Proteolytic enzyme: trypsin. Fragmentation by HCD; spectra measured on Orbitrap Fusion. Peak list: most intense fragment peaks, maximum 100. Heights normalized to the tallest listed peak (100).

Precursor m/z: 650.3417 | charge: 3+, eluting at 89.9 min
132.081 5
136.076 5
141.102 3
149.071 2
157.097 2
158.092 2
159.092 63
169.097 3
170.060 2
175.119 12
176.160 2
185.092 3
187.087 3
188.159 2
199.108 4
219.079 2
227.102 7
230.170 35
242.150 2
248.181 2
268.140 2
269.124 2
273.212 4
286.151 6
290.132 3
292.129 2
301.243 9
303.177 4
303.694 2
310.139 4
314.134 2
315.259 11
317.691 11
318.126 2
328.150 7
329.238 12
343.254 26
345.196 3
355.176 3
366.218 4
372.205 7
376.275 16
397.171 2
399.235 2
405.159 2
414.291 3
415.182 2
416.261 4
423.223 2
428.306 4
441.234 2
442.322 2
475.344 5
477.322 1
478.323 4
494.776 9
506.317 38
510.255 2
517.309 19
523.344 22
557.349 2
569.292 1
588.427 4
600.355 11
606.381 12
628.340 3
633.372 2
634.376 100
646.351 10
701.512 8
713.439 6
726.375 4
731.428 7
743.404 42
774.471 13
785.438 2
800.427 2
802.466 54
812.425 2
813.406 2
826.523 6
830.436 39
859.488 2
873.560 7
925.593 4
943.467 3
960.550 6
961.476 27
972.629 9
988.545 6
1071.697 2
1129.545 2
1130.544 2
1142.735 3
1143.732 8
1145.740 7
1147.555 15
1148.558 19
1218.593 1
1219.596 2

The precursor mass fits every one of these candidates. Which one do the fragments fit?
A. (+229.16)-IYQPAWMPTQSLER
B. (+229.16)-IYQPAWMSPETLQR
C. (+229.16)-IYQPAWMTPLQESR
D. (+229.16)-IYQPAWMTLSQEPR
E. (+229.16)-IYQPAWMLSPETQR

Result: B, (+229.16)-IYQPAWMSPETLQR. In terms of matched b and y ions, the counts are 11 for A, 17 for B, 11 for C, 11 for D and 12 for E.

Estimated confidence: 0.99
Labelled peaks: 136.076 [Y immonium] | 141.102 [int PA-CO] | 157.097 [int SP-CO] | 158.092 [y1-NH3] | 159.092 [W immonium] | 169.097 [int PA] | 175.119 [y1] | 185.092 [int SP] | 199.108 [int PE-CO] | 219.079 [int MS] | 227.102 [int PE] | 230.170 [cleaved tag] | 242.150 [int LQ] | 286.151 [y2-NH3] | 290.132 [int WM-CO] | 292.129 [int YQ] | 303.177 [y2] | 310.139 [int PET-H2O] | 314.134 [int SPE] | 315.259 [a1] | 318.126 [int WM] | 328.150 [int PET] | 343.254 [b1] | 355.176 [int PAW] | 372.205 [y6++] | 399.235 [y3-NH3] | 405.159 [int WMS] | 415.182 [int SPET] | 416.261 [y3] | 441.234 [int PETL] | 478.323 [a2] | 506.317 [b2] | 517.309 [y4] | 569.292 [int PETLQ] | 606.381 [a3] | 628.340 [y5-H2O] | 634.376 [b3] | 646.351 [y5] | 726.375 [y6-NH3] | 731.428 [b4] | 743.404 [y6] | 774.471 [a5] | 785.438 [b5-NH3] | 802.466 [b5] | 812.425 [y7-H2O] | 813.406 [y7-NH3] | 830.436 [y7] | 943.467 [y8-H2O] | 960.550 [a6] | 961.476 [y8] | 988.545 [b6] | 1129.545 [y9-H2O] | 1130.544 [y9-H2O isotope] | 1147.555 [y9] | 1148.558 [y9 isotope] | 1218.593 [y10] | 1219.596 [y10 isotope]
Probable second peptide in the scan: (+229.16)-VVGDLLVK(+229.16)/2 at m/z 650.94, with 376.275 [y1] | 428.306 [b2] | 475.344 [y2] | 588.427 [y3] | 600.355 [b4] | 701.512 [y4] | 713.439 [b5] | 826.523 [b6] | 873.560 [y6] | 925.593 [b7] | 972.629 [y7]